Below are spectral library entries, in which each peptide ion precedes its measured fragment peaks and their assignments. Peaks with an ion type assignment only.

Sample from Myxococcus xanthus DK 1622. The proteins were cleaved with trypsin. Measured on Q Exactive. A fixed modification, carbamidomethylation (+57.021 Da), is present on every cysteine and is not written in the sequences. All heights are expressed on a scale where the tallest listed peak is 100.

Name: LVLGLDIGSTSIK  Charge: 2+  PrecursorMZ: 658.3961
129.102: 14 y1-H2O
147.113: 7 y1
171.113: 10 internal-LG
185.165: 100 a2
213.160: 67 b2
270.181: 6 internal-VLG
347.227: 6 y3
383.264: 6 b4
399.224: 13 internal-LGLD
448.274: 5 y4
535.309: 5 y5
592.330: 24 y6
705.416: 21 y7
820.442: 31 y8
933.527: 12 y9
990.545: 38 y10
1103.632: 41 y11
Match probability: 0.99

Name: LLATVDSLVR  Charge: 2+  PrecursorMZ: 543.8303
86.097: 100 imm L/I
157.134: 4 internal-LA-CO
175.119: 15 y1
185.129: 8 internal-LA
199.181: 36 a2
201.123: 16 internal-TV
227.175: 19 b2
298.212: 8 b3
589.331: 9 y5
688.401: 6 y6
789.448: 10 y7
860.483: 26 y8
Match probability: 0.99

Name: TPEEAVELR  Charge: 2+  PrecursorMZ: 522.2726
74.061: 26 a1
84.045: 36 imm E-H2O
86.097: 100 imm L/I
102.055: 43 imm E
171.113: 35 a2
175.119: 50 y1
199.108: 47 b2
227.103: 32 internal-PE
288.203: 36 y2
356.146: 12 internal-PEE
417.246: 15 y3
471.748: 43 y8++
516.315: 15 y4
587.352: 28 y5
716.395: 46 y6
845.437: 48 y7
Match probability: 0.99